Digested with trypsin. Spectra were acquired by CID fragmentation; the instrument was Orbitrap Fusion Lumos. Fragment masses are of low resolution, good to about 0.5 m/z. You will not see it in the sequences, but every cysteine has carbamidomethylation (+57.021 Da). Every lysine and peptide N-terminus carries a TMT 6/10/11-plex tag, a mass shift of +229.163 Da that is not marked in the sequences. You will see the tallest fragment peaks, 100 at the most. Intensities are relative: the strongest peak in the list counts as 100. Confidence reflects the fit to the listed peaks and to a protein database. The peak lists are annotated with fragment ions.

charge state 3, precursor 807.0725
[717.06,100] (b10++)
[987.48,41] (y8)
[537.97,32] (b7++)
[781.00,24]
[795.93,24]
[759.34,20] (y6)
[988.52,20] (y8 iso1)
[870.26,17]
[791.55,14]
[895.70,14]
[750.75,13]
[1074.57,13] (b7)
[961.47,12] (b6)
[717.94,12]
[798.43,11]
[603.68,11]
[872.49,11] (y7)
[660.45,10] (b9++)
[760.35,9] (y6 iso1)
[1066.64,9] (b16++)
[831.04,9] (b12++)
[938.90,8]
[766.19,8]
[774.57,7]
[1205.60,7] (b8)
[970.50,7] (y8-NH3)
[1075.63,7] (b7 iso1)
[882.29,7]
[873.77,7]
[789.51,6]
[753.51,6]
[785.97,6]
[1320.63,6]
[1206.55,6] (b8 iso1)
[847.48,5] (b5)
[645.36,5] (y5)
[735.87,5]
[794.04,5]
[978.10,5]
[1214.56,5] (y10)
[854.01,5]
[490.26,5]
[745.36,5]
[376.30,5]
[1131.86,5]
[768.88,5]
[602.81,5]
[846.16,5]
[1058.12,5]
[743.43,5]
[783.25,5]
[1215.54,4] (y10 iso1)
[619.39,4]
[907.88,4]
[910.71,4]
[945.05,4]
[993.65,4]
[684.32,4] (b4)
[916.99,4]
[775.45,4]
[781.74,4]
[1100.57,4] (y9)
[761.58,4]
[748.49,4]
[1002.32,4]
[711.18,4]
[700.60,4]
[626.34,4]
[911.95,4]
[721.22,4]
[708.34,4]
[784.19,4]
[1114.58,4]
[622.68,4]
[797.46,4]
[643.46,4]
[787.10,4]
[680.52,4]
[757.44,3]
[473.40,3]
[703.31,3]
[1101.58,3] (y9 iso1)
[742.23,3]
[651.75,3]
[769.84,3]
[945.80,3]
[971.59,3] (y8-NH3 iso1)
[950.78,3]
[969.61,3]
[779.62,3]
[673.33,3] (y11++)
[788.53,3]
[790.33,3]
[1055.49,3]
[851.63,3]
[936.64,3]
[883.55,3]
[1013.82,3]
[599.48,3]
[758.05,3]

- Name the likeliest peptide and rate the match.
  WGPNYNLMNIDINNNELR
Certainty: 99%

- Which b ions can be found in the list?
  b4, b5, b6, b7, b8, b9, b10, b12 and b16.

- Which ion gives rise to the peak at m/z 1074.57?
  Ion: b7. m/z: 1074.57. Corresponds to the first 7 residues (WGPNYNL), charge 1+.

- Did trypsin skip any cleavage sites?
  None were missed.